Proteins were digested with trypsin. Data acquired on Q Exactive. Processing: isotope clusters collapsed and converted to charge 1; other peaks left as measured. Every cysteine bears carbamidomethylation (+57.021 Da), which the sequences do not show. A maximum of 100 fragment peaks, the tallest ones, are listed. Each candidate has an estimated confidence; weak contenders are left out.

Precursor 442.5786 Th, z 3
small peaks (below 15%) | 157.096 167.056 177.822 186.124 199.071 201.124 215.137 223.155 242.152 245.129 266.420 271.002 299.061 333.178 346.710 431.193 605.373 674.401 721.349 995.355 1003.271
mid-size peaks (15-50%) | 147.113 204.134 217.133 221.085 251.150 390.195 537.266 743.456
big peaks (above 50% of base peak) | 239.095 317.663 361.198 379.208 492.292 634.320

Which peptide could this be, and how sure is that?
HLQLLSPFGEGK [99%]

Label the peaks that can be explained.
y1 at 147.113; y2-H2O at 186.124; internal-LS at 201.124; y2 at 204.134; internal-PF-CO at 217.133; a2 at 223.155; internal-LQ at 242.152; internal-PF at 245.129; b2 at 251.150; y6^2+ at 317.663; y3 at 333.178; b6^2+ at 346.710; b3-H2O at 361.198; b3 at 379.208; y4 at 390.195; internal-PFGE at 431.193; b4 at 492.292; y5 at 537.266; b5 at 605.373; y6 at 634.320; b6-H2O at 674.401; y7 at 721.349

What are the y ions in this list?
y1, y2, y3, y4, y5, y6 and y7.

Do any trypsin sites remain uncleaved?
Zero.